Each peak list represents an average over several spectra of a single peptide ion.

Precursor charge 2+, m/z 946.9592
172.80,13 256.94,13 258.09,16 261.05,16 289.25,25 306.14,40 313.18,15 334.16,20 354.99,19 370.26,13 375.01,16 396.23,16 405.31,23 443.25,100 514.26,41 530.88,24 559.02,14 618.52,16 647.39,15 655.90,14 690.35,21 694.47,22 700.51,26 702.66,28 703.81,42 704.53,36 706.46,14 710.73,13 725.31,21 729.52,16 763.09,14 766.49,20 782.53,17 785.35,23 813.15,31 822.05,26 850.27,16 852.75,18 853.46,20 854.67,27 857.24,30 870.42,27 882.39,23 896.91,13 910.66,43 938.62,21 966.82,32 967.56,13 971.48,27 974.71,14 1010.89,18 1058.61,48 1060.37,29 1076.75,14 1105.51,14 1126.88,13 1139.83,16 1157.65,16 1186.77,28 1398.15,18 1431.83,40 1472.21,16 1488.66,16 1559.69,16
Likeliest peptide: WFAGNMQSTGLWAPAQK
Confidence in the match: very strong
PTMs: none
Molecular formula: C87H125N23O23S
Calculated mass: 1891.9039 Da
Backbone bonds with an ion: 11 of 16
Explained peaks:
ion	m/z
y4	443.25
y5 +A	514.26
y6 +W	700.51
y7 +L	813.15
y8 +G	870.42
y9 +T	971.48
y10 +S	1058.61
y11 +Q	1186.77
y13 +NM	1431.83
y14 +G	1488.66
y15 +A	1559.69
b2 +WF	334.16
b3 +A	405.31
y2-NH3	258.09
y8-NH3	853.46
b6-NH3	690.35
a2	306.14

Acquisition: The sample under study is from Escherichia coli. Fragment ions were generated by HCD. MS2 resolution: low (0.5 m/z tolerance).